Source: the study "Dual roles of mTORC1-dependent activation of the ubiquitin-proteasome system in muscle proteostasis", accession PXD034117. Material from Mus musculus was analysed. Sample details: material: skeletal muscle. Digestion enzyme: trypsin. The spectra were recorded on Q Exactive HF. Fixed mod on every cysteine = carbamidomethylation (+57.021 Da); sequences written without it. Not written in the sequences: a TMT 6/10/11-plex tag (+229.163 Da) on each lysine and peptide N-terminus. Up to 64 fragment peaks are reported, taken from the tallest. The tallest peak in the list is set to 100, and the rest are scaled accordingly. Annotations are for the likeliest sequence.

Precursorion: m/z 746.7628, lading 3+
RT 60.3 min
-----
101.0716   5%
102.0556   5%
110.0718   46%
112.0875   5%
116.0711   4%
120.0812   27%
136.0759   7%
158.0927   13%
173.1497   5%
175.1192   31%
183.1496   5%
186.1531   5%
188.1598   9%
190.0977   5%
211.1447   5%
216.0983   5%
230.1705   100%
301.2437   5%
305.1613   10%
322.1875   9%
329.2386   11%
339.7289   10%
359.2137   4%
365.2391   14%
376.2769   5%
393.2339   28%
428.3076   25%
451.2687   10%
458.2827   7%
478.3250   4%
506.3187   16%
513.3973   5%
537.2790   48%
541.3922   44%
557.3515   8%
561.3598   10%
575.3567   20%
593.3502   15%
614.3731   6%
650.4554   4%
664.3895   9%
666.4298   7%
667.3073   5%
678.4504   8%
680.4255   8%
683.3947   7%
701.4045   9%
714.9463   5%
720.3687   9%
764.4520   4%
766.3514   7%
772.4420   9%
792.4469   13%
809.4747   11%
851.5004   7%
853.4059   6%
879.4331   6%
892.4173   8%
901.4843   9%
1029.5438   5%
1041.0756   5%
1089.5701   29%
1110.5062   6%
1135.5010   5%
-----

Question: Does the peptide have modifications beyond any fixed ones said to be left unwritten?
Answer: Negative.

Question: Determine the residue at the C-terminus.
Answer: R, arginine.

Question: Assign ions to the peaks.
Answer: y1 (175.1192) | y2 (322.1875) | y4 (537.2790) | y6 (766.3514) | y7 (879.4331) | y9 (1089.5701) | b1 (393.2339) | b2 (506.3187) | b3 (593.3502) | b4 (664.3895) | b5 (792.4469) | b6++ (575.3567) | b8++ (680.4255) | b11++ (851.5004) | y1-NH3 (158.0927) | y2-NH3 (305.1613) | a1 (365.2391) | a2 (478.3250) | a5 (764.4520) | internal-PL-CO (183.1496) | internal-PL (211.1447) | internal-SQ (216.0983) | immonium Q (101.0716) | immonium R-NH3 (112.0875) | immonium F (120.0812) | immonium Y (136.0759) | cleaved tag (230.1705)

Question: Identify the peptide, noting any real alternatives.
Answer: YLSAQKPLLNDSQFR
Conf.: very high
Probable co-eluting peptide: EVVGSAEAGVDAASVSEEFR, 3+, precursor 746.71. Ions: b2 (458.2827) | b3 (557.3515) | b4 (614.3731) | y5 (667.3073) | b5 (701.4045) | b6 (772.4420) | y7 (853.4059) | b7 (901.4843) | b9 (1029.5438) | y10 (1110.5062)